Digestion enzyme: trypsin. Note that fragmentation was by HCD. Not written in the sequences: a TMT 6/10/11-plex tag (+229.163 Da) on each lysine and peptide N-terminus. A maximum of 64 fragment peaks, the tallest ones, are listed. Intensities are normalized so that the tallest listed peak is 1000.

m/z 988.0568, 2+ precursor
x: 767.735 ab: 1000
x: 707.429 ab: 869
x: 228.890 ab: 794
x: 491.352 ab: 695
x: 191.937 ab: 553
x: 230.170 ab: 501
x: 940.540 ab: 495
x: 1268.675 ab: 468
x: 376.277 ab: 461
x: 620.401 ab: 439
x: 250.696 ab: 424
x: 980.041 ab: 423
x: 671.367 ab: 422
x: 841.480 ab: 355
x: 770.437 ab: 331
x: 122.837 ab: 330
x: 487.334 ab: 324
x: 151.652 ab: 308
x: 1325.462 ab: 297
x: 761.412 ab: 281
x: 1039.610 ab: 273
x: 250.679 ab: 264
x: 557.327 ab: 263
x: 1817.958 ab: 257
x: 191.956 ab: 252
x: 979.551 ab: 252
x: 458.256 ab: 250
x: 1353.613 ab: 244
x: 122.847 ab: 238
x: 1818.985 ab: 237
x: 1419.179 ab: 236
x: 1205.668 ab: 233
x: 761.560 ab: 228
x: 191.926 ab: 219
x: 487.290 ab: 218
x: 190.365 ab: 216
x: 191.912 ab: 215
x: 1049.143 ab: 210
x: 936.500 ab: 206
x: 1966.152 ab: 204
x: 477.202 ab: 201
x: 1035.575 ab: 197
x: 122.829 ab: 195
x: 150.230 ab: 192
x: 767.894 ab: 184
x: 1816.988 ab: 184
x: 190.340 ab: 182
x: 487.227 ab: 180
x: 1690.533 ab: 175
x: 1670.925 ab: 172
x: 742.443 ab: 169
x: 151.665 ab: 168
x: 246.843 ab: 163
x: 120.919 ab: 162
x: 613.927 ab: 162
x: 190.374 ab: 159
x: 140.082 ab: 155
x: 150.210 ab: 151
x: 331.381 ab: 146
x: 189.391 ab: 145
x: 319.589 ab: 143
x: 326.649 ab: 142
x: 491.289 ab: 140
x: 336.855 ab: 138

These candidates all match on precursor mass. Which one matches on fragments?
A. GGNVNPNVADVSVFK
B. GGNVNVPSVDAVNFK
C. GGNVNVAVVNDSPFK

C, that is, GGNVNVAVVNDSPFK.

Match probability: 99%
Peak labels:
376.277  y1 +K
620.401  y3 +PF
707.429  y4 +S
936.500  y6 +ND
1035.575  y7 +V
1205.668  y9 +AV
458.256  b3 +GGN
557.327  b4 +V
671.367  b5 +N
770.437  b6 +V
841.480  b7 +A
940.540  b8 +V
1039.610  b9 +V
1268.675  b11 +ND
1670.925  y14-H2O
742.443  a6
979.551  precursor-NH3++
230.170  whole tag